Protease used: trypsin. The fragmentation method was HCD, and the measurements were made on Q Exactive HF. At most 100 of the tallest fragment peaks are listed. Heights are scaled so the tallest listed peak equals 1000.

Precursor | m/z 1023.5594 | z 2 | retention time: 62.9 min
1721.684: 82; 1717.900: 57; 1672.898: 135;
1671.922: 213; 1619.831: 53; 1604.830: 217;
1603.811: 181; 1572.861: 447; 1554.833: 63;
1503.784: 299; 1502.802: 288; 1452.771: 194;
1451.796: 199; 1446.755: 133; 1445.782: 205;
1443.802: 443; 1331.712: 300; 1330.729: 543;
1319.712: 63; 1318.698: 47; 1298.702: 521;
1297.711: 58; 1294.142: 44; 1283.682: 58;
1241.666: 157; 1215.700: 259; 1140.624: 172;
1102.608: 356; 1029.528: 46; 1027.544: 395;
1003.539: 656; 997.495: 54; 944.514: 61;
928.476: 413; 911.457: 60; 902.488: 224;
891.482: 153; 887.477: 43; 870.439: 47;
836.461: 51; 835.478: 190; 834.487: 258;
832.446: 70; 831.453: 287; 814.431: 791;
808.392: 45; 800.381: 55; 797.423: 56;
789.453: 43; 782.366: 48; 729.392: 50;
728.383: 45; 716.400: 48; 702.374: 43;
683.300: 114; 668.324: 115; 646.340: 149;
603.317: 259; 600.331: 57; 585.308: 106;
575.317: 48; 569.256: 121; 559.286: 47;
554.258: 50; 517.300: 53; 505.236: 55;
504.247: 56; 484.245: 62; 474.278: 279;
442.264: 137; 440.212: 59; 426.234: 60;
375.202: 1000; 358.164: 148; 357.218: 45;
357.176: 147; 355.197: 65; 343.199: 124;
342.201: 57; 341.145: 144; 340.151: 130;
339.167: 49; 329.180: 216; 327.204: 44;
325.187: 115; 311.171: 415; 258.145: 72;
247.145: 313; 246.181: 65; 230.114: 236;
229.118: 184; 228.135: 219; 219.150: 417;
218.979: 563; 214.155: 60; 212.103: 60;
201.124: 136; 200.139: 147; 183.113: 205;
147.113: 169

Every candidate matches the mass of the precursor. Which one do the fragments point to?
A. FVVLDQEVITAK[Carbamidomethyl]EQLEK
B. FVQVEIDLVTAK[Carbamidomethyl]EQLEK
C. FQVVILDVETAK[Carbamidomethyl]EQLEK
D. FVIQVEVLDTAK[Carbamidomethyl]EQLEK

Option B: FVQVEIDLVTAK[Carbamidomethyl]EQLEK. Count of matched b and y ions: 9 for A, 19 for B, 11 for C and 9 for D.

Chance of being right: 90%
Annotated peaks: y1 +K (147.113); y4 +QLE (517.300); y5 +E (646.340); y6 +K[Carbamidomethyl] (831.453); y7 +A (902.488); y8 +T (1003.539); y9 +V (1102.608); y10 +L (1215.700); y11 +D (1330.729); y12 +I (1443.802); y13 +E (1572.861); y14 +V (1671.922); y14 2+ (836.461); b2 +FV (247.145); b3 +Q (375.202); b4 +V (474.278); b5 +E (603.317); b6 +I (716.400); b8 +DL (944.514); y2-H2O (258.145); y6-NH3 (814.431); y13-H2O (1554.833); y15-H2O 2+ (891.482); b5-H2O (585.308); a2 (219.150); a5 (575.317); internal VT-H2O (183.113); internal VQ-CO (200.139); internal VT (201.124); internal VQ (228.135); internal VE (229.118); internal VQV (327.204); internal QVE-H2O (339.167); internal EID-H2O (340.151); internal VEI (342.201); internal QVE (357.176); internal EID (358.164)